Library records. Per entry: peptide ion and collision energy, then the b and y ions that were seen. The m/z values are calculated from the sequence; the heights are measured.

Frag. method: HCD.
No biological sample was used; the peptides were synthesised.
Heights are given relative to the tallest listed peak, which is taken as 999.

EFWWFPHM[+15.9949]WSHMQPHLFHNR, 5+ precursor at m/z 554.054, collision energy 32
175.119 345 y1
213.614 55 y3^2
277.118 52 b2
287.148 73 y4^2
289.162 77 y2
343.690 152 y5^2
412.220 162 y6^2
426.221 551 y3
439.552 48 y10^3
460.746 516 y7^2
573.289 853 y4
579.601 178 y13^3
590.296 308 y9^2
625.288 808 y14^3
657.639 999 y15^3
658.825 216 y10^2
686.373 513 y5
702.341 288 y11^2
706.661 198 y16^3
795.381 268 y12^2
823.432 162 y6
868.898 250 y13^2
920.485 677 y7
1048.544 83 y8
1179.584 62 y9

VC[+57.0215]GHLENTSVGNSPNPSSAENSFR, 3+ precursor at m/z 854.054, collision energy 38
175.119 316 y1
260.106 36 b2
322.187 55 y2
409.219 85 y3
454.187 258 b4
497.733 90 y9^2
523.262 187 y4
567.271 240 b5
652.305 116 y5
696.313 196 b6
723.342 172 y6
810.356 359 b7
810.374 359 y7
897.406 270 y8
911.404 88 b8
994.459 999 y9
998.436 88 b9
1108.502 121 y10
1205.555 374 y11

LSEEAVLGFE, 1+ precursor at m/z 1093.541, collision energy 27
148.060 27 y1
201.123 24 b2
295.129 102 y2
330.166 40 b3
352.150 80 y3
459.209 130 b4
465.234 217 y4
530.246 591 b5
564.303 134 y5
629.314 999 b6
635.340 48 y6
742.398 246 b7
764.383 14 y7
799.420 188 b8
893.425 7 y8
946.488 117 b9

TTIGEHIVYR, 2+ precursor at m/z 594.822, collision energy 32
175.119 74 y1
203.103 266 b2
316.187 8 b3
338.182 103 y2
344.200 165 y5^2
373.208 31 b4
408.722 31 y6^2
437.233 381 y7^2
493.775 383 y8^2
502.251 13 b5
544.298 146 y9^2
550.335 252 y4
639.310 63 b6
687.394 402 y5
752.394 31 b7
816.436 143 y6
851.462 25 b8
873.458 999 y7
986.542 460 y8
1087.589 26 y9

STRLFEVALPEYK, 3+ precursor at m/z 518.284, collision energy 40
147.113 363 y1
189.087 34 b2
268.639 145 y4^2
303.174 41 b5^2
310.176 622 y2
325.181 52 y5^2
345.188 154 b3
367.695 72 b6^2
439.219 60 y3
458.272 59 b4
536.271 999 y4
605.341 199 b5
649.356 190 y5
720.393 260 y6
734.383 797 b6
819.461 78 y7
833.452 242 b7
904.489 250 b8

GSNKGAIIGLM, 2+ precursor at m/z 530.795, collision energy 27
145.061 7 b2
150.058 582 y1
263.142 161 y2
314.674 4 b7^2
320.164 87 y3
371.216 19 b8^2
387.199 24 b4
399.727 124 b9^2
433.248 80 y4
444.220 25 b5
456.269 24 b10^2
515.257 77 b6
546.332 16 y5
628.341 270 b7
741.425 316 b8
798.447 999 b9
802.486 7 y8
911.531 336 b10
916.528 17 y9

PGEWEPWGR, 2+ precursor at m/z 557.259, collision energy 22
155.081 173 b2
175.119 127 y1
232.140 45 y2
284.124 487 b3
470.203 229 b4
515.273 999 y4
599.246 523 b5
644.315 345 y5
830.394 416 y6
959.437 205 y7
1016.458 330 y8

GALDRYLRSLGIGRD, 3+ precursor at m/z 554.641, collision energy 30
134.045 244 y1
347.167 187 y3
437.249 124 y8^2
460.251 207 y4
473.267 806 b8^2
516.783 164 b9^2
517.273 999 y5
575.322 414 y10^2
601.836 301 b11^2
630.357 293 y6
658.378 416 b12^2
676.341 145 b6
686.888 369 b13^2
717.389 579 y7

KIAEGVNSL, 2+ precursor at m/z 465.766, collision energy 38
132.102 999 y1
219.134 832 y2
242.186 93 b2
313.223 181 b3
333.177 51 y3
442.266 210 b4
499.287 510 b5
598.356 629 b6
712.399 290 b7
799.431 83 b8

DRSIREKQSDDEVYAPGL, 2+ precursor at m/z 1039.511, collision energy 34
272.135 95 b2
286.176 865 y3
357.213 213 y4
550.794 73 b9^2
608.307 714 b10^2
665.821 999 b11^2
730.342 457 b12^2
779.876 326 b13^2
861.408 686 b14^2
896.927 680 b15^2
945.453 78 b16^2
973.964 150 b17^2
981.998 508 y17^2

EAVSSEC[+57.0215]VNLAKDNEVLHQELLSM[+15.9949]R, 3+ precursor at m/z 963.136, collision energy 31
175.119 151 y1
201.087 999 b2
300.155 266 b3
322.154 26 y2
387.187 102 b4
409.186 165 y3
474.219 35 b5
515.261 321 y8^2
522.270 123 y4
571.803 61 y9^2
603.262 57 b6
621.337 78 y10^2
635.354 151 y5
742.880 106 y12^2
763.293 59 b7
764.397 220 y6
800.393 98 y13^2
823.870 51 b15^2
862.361 47 b8
864.441 216 y14^2
892.456 373 y7
899.959 227 y15^2
956.501 106 y16^2
998.476 26 b18^2
1013.523 292 y17^2
1029.515 324 y8
1063.057 144 y18^2
1127.026 30 b20^2
1142.599 175 y9
1143.073 163 y19^2
1183.568 20 b21^2
1207.594 130 y20^2
1241.667 64 y10
1251.110 153 y21^2
1294.626 297 y22^2
1344.160 48 y23^2
1370.710 22 y11
1484.753 53 y12
1599.780 33 y13
1646.733 24 b15
1727.875 25 y14
1798.912 16 y15

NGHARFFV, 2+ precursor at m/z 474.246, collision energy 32
118.086 107 y1
172.072 49 b2
265.155 92 y2
268.638 118 b5^2
309.131 125 b3
342.172 104 b6^2
380.168 25 b4
388.714 678 y6^2
412.223 5 y3
415.706 67 b7^2
417.224 170 y7^2
536.269 69 b5
568.324 177 y4
639.361 999 y5
683.337 84 b6
776.420 197 y6
830.406 40 b7
833.442 78 y7

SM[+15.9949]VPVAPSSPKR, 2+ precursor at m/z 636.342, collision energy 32
175.119 57 y1
235.075 839 b2
334.143 223 b3
336.195 27 y6^2
371.714 65 y7^2
400.267 18 y3
431.196 9 b4
469.775 275 y9^2
487.299 13 y4
519.309 83 y10^2
530.264 17 b5
574.331 19 y5
601.301 34 b6
671.383 372 y6
742.421 215 y7
841.489 71 y8
938.542 999 y9
1037.610 95 y10

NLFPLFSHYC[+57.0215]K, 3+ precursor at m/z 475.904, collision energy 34
147.113 106 y1
228.134 266 b2
304.136 54 y4^2
307.143 300 y2
347.652 49 y5^2
375.203 172 b3
421.187 110 y6^2
470.207 345 y3
477.729 140 y7^2
526.255 901 y8^2
599.789 97 y9^2
607.266 232 y4
694.298 450 y5
841.366 999 y6
954.450 556 y7
1051.503 145 y8